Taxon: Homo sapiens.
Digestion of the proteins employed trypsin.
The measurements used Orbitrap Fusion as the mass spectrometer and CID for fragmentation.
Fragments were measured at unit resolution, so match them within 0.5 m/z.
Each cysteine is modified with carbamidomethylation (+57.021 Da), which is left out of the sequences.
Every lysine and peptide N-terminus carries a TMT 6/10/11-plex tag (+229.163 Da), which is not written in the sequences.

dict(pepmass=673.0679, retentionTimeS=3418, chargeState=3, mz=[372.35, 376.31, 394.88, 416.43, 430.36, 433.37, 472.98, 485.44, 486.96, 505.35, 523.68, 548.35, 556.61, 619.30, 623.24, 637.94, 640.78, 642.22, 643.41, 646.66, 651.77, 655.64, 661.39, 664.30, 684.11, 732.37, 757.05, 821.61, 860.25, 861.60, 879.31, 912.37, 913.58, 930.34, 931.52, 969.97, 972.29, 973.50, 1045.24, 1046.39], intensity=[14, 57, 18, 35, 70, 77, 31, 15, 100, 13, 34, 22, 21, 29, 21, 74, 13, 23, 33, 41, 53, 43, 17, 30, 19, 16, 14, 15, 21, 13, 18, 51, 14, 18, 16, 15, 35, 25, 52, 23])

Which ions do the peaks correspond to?
376.31: y1 +K, 505.35: y2 +E, 619.30: y3 +N, 732.37: y4 +L, 1045.24: y7 +PSE, 523.68: y7(2+), 394.88: b3(2+) +KNS, 430.36: b4(2+) +A, 972.29: b5 +I, 486.96: b5(2+), 643.41: b8(2+) +PSE, 757.05: b10(2+) +LN, 821.61: b11(2+) +E, 1046.39: y7+i

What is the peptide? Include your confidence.
1. KNSAIPSELNEK (firm)

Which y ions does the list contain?
y1, y2, y3, y4 and y7.

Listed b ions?
b3, b4, b5, b8, b10 and b11.

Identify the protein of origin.
Optineurin (OPTN, Q96CV9), residues 340 to 351.